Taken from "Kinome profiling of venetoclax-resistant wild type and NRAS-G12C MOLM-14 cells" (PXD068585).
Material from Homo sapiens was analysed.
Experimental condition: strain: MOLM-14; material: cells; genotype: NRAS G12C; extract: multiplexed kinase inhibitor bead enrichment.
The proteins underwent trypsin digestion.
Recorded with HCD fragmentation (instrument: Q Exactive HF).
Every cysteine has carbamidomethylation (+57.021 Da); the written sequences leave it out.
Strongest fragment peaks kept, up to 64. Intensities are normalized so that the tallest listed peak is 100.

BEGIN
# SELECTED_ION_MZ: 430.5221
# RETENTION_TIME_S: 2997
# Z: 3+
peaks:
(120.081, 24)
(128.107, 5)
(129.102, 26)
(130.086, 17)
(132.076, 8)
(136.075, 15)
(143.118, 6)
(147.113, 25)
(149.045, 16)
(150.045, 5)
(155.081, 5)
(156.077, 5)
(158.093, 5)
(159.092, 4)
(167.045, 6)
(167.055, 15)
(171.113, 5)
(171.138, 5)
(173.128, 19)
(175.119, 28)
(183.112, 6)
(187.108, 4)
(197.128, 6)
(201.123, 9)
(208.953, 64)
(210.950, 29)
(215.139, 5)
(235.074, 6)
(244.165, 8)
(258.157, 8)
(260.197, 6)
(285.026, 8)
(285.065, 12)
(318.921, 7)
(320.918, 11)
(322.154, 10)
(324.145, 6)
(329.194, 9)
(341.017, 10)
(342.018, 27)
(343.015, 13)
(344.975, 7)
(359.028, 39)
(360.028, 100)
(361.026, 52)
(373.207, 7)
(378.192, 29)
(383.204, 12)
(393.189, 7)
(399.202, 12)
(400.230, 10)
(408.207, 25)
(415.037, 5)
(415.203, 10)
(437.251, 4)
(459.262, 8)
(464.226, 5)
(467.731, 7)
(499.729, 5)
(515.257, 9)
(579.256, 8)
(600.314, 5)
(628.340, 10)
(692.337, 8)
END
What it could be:
  NCWHLDAAM[Oxidation]R: 90%
Modified residues: oxidation on M9; Calculated monoisotopic mass: 1288.5441 Da; Cleavages seen: 7 of 9; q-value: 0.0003; Source protein: Tyrosine-protein kinase CSK (CSK, P41240); Residues: 421-430; Measured neutral mass: 1288.544 Da
Peak annotations: y_1-17 = 158.093, imm(W) = 159.092, y_1 = 175.119, y_2-64 = 258.157, y_2 = 322.154, y_3-64 = 329.194, y_7-64^2+ = 383.204, y_3 = 393.189, y_4-64 = 400.230, y_7^2+ = 415.203, y_4 = 464.226, y_8-17^2+ = 499.729, y_5-64 = 515.257, y_5 = 579.256, y_6-64 = 628.340, y_6 = 692.337